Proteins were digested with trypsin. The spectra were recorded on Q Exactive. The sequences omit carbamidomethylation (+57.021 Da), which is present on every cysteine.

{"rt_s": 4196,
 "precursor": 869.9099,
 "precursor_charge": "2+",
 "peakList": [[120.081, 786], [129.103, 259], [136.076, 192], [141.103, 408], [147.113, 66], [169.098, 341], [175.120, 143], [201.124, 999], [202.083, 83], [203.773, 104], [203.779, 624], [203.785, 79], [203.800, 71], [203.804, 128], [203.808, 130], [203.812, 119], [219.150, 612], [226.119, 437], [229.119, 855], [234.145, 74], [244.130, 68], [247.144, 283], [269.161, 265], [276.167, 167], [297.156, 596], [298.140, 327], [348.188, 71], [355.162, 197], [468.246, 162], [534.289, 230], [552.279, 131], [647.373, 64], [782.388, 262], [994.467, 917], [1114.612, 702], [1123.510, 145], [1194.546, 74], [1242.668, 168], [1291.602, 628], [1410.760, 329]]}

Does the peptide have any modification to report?
Affirmative: deamidation on Q7.

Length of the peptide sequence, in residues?
The peptide is 15 residues long.

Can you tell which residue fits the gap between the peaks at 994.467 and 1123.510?
Taking the difference yields 129.043, in agreement with glutamine (Q) with deamidation, residue mass 129.043.

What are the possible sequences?
1. FVSNPAQ[+0.9840]PDMVFETR: confident, 99%

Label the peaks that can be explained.
  175.120 y1+
  276.167 y2+
  552.279 y4+
  782.388 y6+
  994.467 y8+
  1123.510 y9+
  1194.546 y10+
  1291.602 y11+
  247.144 b2+
  219.150 a2+
  298.140 PAQ[+0.9840] internal
  120.081 immonium F